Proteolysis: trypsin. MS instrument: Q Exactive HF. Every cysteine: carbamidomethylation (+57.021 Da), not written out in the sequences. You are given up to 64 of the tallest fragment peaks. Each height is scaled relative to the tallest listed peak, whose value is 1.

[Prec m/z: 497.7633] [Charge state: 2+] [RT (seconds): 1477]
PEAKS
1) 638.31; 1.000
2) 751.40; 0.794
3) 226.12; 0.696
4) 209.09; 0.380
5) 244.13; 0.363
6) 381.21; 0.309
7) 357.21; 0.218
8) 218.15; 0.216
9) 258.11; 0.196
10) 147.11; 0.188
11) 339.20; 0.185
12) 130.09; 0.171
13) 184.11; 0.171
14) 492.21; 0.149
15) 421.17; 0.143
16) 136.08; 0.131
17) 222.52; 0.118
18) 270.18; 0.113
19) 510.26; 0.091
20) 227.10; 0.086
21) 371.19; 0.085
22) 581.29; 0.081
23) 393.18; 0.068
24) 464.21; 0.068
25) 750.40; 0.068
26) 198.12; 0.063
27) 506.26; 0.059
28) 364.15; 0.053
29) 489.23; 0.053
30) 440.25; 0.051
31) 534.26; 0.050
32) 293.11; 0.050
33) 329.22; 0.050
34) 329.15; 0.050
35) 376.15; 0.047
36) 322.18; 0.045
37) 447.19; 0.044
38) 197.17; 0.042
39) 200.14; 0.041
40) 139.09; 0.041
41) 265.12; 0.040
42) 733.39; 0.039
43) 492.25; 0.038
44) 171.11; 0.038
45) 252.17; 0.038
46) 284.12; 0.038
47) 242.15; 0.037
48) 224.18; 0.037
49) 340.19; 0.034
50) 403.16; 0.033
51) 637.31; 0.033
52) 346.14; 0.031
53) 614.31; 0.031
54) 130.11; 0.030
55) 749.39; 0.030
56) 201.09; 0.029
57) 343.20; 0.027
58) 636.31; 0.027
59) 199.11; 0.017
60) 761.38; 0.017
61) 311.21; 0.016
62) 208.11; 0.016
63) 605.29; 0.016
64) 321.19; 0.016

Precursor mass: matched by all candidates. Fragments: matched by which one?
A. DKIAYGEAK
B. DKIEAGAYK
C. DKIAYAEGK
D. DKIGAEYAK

Choice D, DKIGAEYAK.

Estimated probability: 99%
Peak identities:
147.11 y1
218.15 y2
381.21 y3
510.26 y4
581.29 y5
638.31 y6
751.40 y7
440.25 y8++
244.13 b2
357.21 b3
614.31 b6
130.09 y1-NH3
200.14 y2-H2O
492.25 y4-H2O
733.39 y7-H2O
226.12 b2-H2O
227.10 b2-NH3
339.20 b3-H2O
340.19 b3-NH3
199.11 b4-NH3++
329.22 a3
171.11 internal IG
201.09 internal AE
242.15 internal IGA
258.11 internal GAE
265.12 internal EY-CO
293.11 internal EY
346.14 internal AEY-H2O
364.15 internal AEY
371.19 internal IGAE
421.17 internal GAEY
136.08 imm(Y)